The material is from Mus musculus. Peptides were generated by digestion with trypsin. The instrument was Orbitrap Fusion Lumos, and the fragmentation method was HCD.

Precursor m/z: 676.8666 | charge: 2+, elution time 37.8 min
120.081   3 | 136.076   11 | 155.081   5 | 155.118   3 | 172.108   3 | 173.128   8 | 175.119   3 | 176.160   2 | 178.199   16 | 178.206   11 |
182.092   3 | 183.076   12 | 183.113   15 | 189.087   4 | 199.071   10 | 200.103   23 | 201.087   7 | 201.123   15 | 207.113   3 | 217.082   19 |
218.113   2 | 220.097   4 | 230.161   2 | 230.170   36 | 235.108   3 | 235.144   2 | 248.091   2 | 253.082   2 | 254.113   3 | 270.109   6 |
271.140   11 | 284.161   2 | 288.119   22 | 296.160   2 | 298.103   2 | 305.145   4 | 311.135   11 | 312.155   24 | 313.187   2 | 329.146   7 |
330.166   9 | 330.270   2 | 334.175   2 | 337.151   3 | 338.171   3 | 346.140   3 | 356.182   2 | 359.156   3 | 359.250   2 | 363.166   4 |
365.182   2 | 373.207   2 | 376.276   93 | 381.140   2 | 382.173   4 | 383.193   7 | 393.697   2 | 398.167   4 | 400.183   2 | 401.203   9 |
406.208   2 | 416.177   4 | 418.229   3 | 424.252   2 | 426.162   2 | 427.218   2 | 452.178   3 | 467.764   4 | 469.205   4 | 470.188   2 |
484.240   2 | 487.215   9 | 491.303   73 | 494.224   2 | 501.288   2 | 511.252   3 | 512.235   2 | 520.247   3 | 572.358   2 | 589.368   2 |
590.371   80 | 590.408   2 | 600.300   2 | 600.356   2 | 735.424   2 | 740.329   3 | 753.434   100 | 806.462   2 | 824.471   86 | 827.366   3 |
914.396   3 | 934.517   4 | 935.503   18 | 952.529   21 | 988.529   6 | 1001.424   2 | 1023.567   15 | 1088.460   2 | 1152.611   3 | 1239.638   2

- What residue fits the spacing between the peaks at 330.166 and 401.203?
  With a residue mass of 71.037, alanine (A) matches the gap of 71.037.

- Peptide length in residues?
  Peptide length = 10 residues.

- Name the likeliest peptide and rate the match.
  LSEAQAYVDK[TMT6plex] [0.99]

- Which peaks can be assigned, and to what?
  753.434 is y4, 376.276 is y1, 824.471 is y5, 590.371 is y3, 491.303 is y2, 230.170 is intact tag, 312.155 is b3-H2O, 200.103 is int AQ, 288.119 is int SEA, 952.529 is y6, 217.082 is int SE, 935.503 is y6-NH3, 183.113 is b2-H2O, 201.123 is b2, 1023.567 is y7, 183.076 is int EA-H2O, 311.135 is int EAQ-H2O, 136.076 is imm. Y, 271.140 is int AQA, 199.071 is int SE-H2O, 401.203 is b4, 330.166 is b3, 173.128 is a2, 383.193 is b4-H2O, 201.087 is int EA, 329.146 is int EAQ, 270.109 is int SEA-H2O, 934.517 is y6-H2O, 363.166 is int QAY, 189.087 is int SE-CO, 416.177 is int SEAQ, 467.764 is y6-H2O²⁺, 172.108 is int AQ-CO, 235.108 is int AY, 511.252 is b5-H2O, 1152.611 is y8, 207.113 is int AY-CO, 806.462 is y5-H2O, 373.207 is a4, 1239.638 is y9, 572.358 is y3-H2O, 512.235 is b5-NH3, 334.175 is int AYV, 735.424 is y4-H2O, 400.183 is int EAQA, 600.300 is b6, 359.250 is y1-NH3

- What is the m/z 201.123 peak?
  That's b2 at m/z 201.123, in other words the first 2 residues (LS), charge 1+.

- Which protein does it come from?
  Interferon-induced protein with tetratricopeptide repeats 3 (Ifit3, Q64345), residues 110 to 119 (shared; other genes: 1).